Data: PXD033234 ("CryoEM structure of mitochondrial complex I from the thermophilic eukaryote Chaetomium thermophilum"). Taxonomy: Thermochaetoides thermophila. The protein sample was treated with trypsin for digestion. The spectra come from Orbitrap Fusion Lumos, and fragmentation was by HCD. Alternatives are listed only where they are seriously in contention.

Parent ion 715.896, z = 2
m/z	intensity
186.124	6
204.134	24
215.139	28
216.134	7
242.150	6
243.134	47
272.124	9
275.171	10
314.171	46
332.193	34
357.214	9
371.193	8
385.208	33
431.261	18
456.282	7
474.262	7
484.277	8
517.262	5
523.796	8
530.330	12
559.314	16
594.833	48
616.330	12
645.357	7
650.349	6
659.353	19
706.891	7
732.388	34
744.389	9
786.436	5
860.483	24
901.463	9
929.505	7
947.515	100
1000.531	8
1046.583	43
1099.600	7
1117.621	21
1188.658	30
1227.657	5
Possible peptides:
1. LEAAVSKSDVVGAGK: very strong, 99%
PTMs: none | Calculated mass: 1429.7777 Da | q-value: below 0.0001 | Protein: ATP synthase subunit 5, mitochondrial (CTHT_0005850, G0RY90) | Species: Chaetomium thermophilum
Assigned peaks:
186.124	6	y2-H2O
204.134	24	y2
215.139	28	a2
216.134	7	internal SK
242.150	6	internal AAV
243.134	47	b2
272.124	9	internal EAA
275.171	10	y3
314.171	46	b3
332.193	34	y4
357.214	9	a4
371.193	8	internal EAAV
385.208	33	b4
431.261	18	y5
456.282	7	a5
474.262	7	y10(2+)
484.277	8	b5
517.262	5	unknown
523.796	8	y11(2+)
530.330	12	y6
559.314	16	y12(2+)
594.833	48	y13(2+)
616.330	12	unknown
645.357	7	y7
650.349	6	y14-H2O(2+)
659.353	19	y14(2+)
706.891	7	p-H2O(2+)
732.388	34	y8
744.389	9	unknown
786.436	5	b8
860.483	24	y9
901.463	9	b9
929.505	7	y10-H2O
947.515	100	y10
1000.531	8	b10
1046.583	43	y11
1099.600	7	b11
1117.621	21	y12
1188.658	30	y13
1227.657	5	b13